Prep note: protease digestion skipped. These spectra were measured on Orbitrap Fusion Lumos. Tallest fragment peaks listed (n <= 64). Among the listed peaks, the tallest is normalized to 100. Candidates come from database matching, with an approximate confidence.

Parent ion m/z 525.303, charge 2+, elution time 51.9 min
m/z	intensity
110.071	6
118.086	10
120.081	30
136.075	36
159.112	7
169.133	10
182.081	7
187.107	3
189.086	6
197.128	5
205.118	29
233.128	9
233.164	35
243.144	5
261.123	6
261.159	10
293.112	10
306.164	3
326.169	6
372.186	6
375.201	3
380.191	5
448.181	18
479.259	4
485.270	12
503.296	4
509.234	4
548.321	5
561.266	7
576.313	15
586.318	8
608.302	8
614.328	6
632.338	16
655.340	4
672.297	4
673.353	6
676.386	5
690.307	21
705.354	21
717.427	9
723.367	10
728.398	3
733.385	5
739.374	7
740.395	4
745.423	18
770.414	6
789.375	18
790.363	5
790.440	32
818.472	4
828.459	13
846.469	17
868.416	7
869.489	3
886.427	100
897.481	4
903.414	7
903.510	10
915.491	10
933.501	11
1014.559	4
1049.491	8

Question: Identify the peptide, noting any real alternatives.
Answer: FLNKEITSV-(-0.98)
Reliability: 99%

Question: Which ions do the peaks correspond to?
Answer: 120.081 [immonium F]; 233.164 [a2]; 261.159 [b2]; 372.186 [internal NKE]; 375.201 [b3]; 485.270 [internal LNKE]; 503.296 [b4]; 614.328 [b5-18]; 632.338 [b5]; 717.427 [a6]; 728.398 [b6-17]; 745.423 [b6]; 818.472 [a7]; 828.459 [b7-18]; 846.469 [b7]; 915.491 [b8-18]; 933.501 [b8]
Probable second peptide in the scan: YPVEIHEY (2+), giving 182.081 [y1]; 261.123 [b2]; 448.181 [y3]; 561.266 [y4]; 690.307 [y5]; 739.374 [b6]; 789.375 [y6]; 868.416 [b7]; 886.427 [y7]